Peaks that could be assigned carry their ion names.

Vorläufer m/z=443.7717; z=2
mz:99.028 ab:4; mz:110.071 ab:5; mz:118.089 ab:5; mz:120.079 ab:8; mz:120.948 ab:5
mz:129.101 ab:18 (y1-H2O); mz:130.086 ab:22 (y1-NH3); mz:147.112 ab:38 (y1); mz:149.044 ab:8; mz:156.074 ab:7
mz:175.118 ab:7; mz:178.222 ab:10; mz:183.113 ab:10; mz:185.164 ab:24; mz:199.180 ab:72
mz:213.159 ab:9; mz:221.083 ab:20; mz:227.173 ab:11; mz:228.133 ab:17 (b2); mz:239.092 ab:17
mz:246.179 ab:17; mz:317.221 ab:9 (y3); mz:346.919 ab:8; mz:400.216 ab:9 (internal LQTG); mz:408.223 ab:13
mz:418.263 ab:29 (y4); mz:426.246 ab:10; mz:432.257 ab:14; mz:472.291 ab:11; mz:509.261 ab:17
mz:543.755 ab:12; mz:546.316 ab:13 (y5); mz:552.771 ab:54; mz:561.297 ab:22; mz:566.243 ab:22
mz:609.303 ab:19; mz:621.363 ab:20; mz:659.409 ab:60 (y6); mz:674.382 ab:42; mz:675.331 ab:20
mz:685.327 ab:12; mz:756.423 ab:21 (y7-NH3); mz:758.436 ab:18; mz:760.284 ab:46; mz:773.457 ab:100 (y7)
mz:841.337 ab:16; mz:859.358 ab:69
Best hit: INLQTGLK
Est. probability: 99%
Mods: none
Theoretical neutral mass: 885.5284 Da
Precursor mass error: +0.5 ppm
Matched intensity: 33%
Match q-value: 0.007
Stretches of unproven order: G6-L7

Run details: The sample was taken from Drosophila melanogaster. The sample: strain: S2 cells; material: nuclear extract; extract: immunoprecipitation eluate. Digestion protease: trypsin. Analysis was carried out on Orbitrap Fusion Lumos.